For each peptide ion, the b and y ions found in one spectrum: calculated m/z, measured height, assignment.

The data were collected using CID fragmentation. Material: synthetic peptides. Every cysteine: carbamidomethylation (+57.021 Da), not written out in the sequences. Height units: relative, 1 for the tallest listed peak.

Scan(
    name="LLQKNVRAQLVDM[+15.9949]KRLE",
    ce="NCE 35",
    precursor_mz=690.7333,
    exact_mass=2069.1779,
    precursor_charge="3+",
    MZ=[227.175, 346.692, 355.234, 404.205, 417.246, 426.774, 510.281, 526.322, 545.341, 582.864, 597.372, 609.829, 632.398, 692.376, 737.414, 763.430, 794.435, 807.403, 827.477, 858.483, 905.528, 906.471, 922.512, 923.578, 962.070, 979.054, 1019.555],
    ab=[0.069, 0.069, 0.069, 0.034, 0.069, 0.034, 0.034, 0.034, 0.069, 0.207, 0.069, 0.517, 0.241, 0.034, 0.103, 0.069, 0.862, 0.207, 0.241, 0.586, 0.069, 0.138, 1.000, 0.172, 0.069, 0.069, 0.034],
    annotation=["b2", "y5²⁺", "b3", "y6²⁺", "y3", "b7²⁺", "y8²⁺", "b9²⁺", "y4", "b10²⁺", "b5", "y10²⁺", "b11²⁺", "y5", "y12²⁺", "b13²⁺", "y13²⁺", "y6", "b14²⁺", "y14²⁺", "b15²⁺", "y7", "y15²⁺", "b8", "b16²⁺", "y16²⁺", "y8"]
)

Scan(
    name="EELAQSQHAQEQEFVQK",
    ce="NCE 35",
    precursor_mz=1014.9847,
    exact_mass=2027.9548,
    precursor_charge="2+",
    MZ=[372.177, 374.240, 521.308, 553.777, 571.272, 622.307, 650.351, 658.304, 729.852, 754.834, 778.409, 786.363, 793.882, 828.368, 829.400, 877.903, 885.942, 907.452, 923.422, 941.932, 950.463, 994.459, 1035.510, 1106.548, 1122.517, 1243.607, 1251.560, 1371.665, 1379.619, 1458.697, 1508.661, 1586.756, 1655.730, 1657.793, 1754.798, 1882.857],
    ab=[0.042, 0.125, 0.375, 0.083, 0.083, 0.083, 0.208, 0.083, 0.167, 0.208, 0.375, 0.250, 0.125, 0.208, 0.750, 0.250, 1.000, 0.458, 0.417, 0.167, 0.208, 0.375, 0.333, 0.958, 0.375, 1.000, 0.458, 0.208, 0.292, 0.708, 0.458, 0.083, 0.333, 0.042, 0.625, 0.042],
    annotation=["b3", "y3", "y4", "y9²⁺", "b5", "y10²⁺", "y5", "b6", "y12²⁺", "b13²⁺", "y6", "b7", "y13²⁺", "b14²⁺", "y14²⁺", "b15²⁺", "y15²⁺", "y7", "b8", "b16²⁺", "y16²⁺", "b9", "y8", "y9", "b10", "y10", "b11", "y11", "b12", "y12", "b13", "y13", "b14", "y14", "b15", "b16"]
)

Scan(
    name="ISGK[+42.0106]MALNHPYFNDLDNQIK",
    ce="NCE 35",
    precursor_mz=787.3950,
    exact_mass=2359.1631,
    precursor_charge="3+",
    MZ=[315.668, 388.255, 428.250, 429.231, 480.243, 497.761, 502.298, 553.777, 559.291, 617.325, 627.819, 630.328, 635.309, 683.836, 701.353, 730.409, 743.412, 752.365, 758.374, 809.386, 815.888, 845.436, 857.455, 865.928, 872.430, 901.447, 929.943, 959.479, 966.967, 986.965, 994.514, 1050.994, 1052.020, 1080.531, 1106.548, 1107.536, 1124.047, 1269.611, 1366.664],
    ab=[0.060, 0.020, 0.080, 0.020, 0.010, 0.010, 0.070, 0.020, 0.050, 0.060, 0.030, 0.060, 0.020, 0.300, 0.090, 0.110, 0.140, 0.110, 0.060, 0.150, 0.040, 0.030, 0.040, 0.260, 0.030, 0.580, 0.040, 0.080, 1.000, 0.010, 0.080, 0.030, 0.110, 0.900, 0.050, 0.060, 0.560, 0.010, 0.100],
    annotation=["b6²⁺", "y3", "b4", "b8²⁺", "y8²⁺", "b9²⁺", "y4", "y9²⁺", "b5", "y5", "b11²⁺", "b6", "y10²⁺", "y11²⁺", "b12²⁺", "y6", "b7", "y12²⁺", "b13²⁺", "y13²⁺", "b14²⁺", "y7", "b8", "y14²⁺", "b15²⁺", "y15²⁺", "b16²⁺", "y8", "y16²⁺", "b17²⁺", "b9", "b18²⁺", "y17²⁺", "y18²⁺", "y9", "b19²⁺", "y19²⁺", "y10", "y11"]
)

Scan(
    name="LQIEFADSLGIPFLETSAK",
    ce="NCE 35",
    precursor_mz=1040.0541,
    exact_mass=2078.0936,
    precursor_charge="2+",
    MZ=[406.230, 484.277, 535.272, 631.345, 648.356, 702.382, 795.425, 817.409, 892.477, 904.441, 919.483, 1005.562, 1017.525, 1062.583, 1074.547, 1175.667, 1187.631, 1262.699, 1377.726, 1431.752, 1448.763, 1544.836, 1595.832, 1673.879, 1724.874],
    ab=[0.020, 0.020, 0.020, 0.020, 0.020, 0.030, 0.010, 0.050, 1.000, 0.040, 0.020, 0.110, 0.210, 0.500, 0.090, 0.100, 0.400, 0.080, 0.080, 0.010, 0.060, 0.020, 0.050, 0.010, 0.020],
    annotation=["y4", "b4", "y5", "b5", "y6", "b6", "y7", "b7", "y8", "b8", "y17²⁺", "y9", "b9", "y10", "b10", "y11", "b11", "y12", "y13", "b13", "y14", "b14", "y15", "b15", "y16"]
)

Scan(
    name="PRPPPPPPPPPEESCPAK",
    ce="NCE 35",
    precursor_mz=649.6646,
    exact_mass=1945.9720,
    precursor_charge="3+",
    MZ=[224.637, 254.161, 273.163, 315.203, 321.690, 346.158, 351.214, 370.216, 418.742, 448.267, 459.205, 467.269, 475.233, 507.732, 515.795, 545.319, 556.258, 562.265, 564.322, 604.784, 628.843, 642.372, 691.308, 693.364, 701.837, 739.425, 750.364, 798.890, 820.351, 836.478, 847.416, 900.941, 917.403, 925.467, 933.531, 1014.456, 1111.509, 1208.562, 1305.614],
    ab=[0.110, 0.080, 0.330, 0.010, 0.660, 0.030, 0.060, 1.000, 0.870, 0.080, 0.050, 0.260, 0.020, 0.120, 0.140, 0.160, 0.350, 0.040, 0.040, 0.280, 0.060, 0.210, 0.010, 0.050, 0.160, 0.190, 0.040, 0.030, 0.020, 0.140, 0.270, 0.040, 0.170, 0.020, 0.030, 0.350, 0.440, 0.280, 0.050],
    annotation=["b4²⁺", "b2", "b5²⁺", "y3", "b6²⁺", "y6²⁺", "b3", "b7²⁺", "b8²⁺", "b4", "y8²⁺", "b9²⁺", "y4", "y9²⁺", "b10²⁺", "b5", "y10²⁺", "y5", "b11²⁺", "y11²⁺", "b12²⁺", "b6", "y6", "b13²⁺", "y13²⁺", "b7", "y14²⁺", "y15²⁺", "y7", "b8", "y16²⁺", "b17²⁺", "y8", "y17²⁺", "b9", "y9", "y10", "y11", "y12"]
)

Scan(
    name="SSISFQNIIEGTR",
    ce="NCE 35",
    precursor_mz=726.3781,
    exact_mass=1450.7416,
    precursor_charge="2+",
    MZ=[276.167, 288.155, 333.188, 375.187, 462.231, 465.754, 522.256, 539.288, 575.315, 582.804, 639.346, 650.314, 682.862, 688.399, 764.357, 802.442, 877.441, 930.500, 990.525, 1077.569, 1119.568, 1164.601, 1176.589, 1277.685],
    ab=[0.060, 0.050, 0.510, 0.110, 1.000, 0.020, 0.090, 0.050, 0.910, 0.160, 0.770, 0.160, 0.060, 0.270, 0.090, 0.820, 0.300, 0.750, 0.260, 0.390, 0.270, 0.740, 0.040, 0.190],
    annotation=["y2", "b3", "y3", "b4", "y4", "y8²⁺", "b5", "y9²⁺", "y5", "y10²⁺", "y11²⁺", "b6", "y12²⁺", "y6", "b7", "y7", "b8", "y8", "b9", "y9", "b10", "y10", "b11", "y11"]
)